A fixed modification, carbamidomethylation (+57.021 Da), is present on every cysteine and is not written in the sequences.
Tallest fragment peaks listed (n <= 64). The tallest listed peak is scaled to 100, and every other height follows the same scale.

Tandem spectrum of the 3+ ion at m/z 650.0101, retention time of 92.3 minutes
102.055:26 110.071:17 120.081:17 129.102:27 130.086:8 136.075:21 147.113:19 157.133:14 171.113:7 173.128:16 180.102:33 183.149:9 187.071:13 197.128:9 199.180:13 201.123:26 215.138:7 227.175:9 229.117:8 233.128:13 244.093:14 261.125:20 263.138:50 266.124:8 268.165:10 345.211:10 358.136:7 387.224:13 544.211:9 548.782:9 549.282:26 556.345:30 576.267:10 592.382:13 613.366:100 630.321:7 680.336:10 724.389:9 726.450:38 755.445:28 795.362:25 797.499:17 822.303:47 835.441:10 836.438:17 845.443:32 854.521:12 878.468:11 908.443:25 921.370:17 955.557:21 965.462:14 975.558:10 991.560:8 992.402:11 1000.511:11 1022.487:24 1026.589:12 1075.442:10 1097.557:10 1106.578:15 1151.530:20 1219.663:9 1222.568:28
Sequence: DLSGHVADIGGEAIGPAGLAK (confidence 0.99)
Chemical formula: C84H138N24O29
Monoisotopic mass: 1947.0062 Da
Explained intensity: 41%
Bond coverage: 11 of 20
Precursor neutral mass: 1947.008 Da
Interpreted peaks: 102.055: imm E, 110.071: imm H, 129.102: y1-H2O, 130.086: y1-NH3, 147.113: y1, 201.123: a2, 229.117: b2, 244.093: int GGE, 268.165: int IGP, 556.345: y6, 576.267: b12++, 613.366: y7, 680.336: b7, 726.450: y8, 795.362: b8, 908.443: b9, 965.462: b10, 1022.487: b11, 1151.530: b12, 1222.568: b13
Apparently also in the isolation window: LM(ox)NQDIIDLYDRVPTK [z=3] - 261.125: b2, 345.211: y3, 878.468: y7, 991.560: y8, 1106.578: y9, 1219.663: y10

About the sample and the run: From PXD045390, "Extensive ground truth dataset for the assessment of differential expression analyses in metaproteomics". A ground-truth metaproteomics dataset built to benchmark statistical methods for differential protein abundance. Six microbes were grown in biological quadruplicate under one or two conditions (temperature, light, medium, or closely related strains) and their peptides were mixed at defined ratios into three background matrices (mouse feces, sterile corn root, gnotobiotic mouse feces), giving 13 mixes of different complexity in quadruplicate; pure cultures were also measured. The protease here was trypsin. Peptides were fragmented with HCD and the spectra were recorded on Orbitrap Exploris 480.